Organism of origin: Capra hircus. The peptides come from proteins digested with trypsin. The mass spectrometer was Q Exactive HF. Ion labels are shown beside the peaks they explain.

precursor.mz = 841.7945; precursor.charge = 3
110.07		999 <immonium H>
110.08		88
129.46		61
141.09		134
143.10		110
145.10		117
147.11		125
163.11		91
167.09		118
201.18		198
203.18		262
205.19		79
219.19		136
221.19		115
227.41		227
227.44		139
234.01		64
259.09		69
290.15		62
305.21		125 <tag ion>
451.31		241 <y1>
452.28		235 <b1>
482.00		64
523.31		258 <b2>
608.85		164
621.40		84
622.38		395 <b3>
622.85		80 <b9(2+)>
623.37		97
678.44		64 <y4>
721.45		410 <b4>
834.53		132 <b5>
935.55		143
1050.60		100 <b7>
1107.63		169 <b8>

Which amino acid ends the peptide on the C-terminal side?
It is lysine (K).

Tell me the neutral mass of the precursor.
Taking the proton mass 1.00728 off the m/z and then multiplying by 3 gives 2522.362 Da.

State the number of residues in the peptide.
Number of residues: 19.

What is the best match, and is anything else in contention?
[iTRAQ8plex]-FAVVITDGHVTGSPC[Carbamidomethyl]GGIK[iTRAQ8plex], 99%

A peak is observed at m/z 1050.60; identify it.
The ion observed at m/z 1050.60 is b7. It represents the first 7 residues (FAVVITD), charge 1+.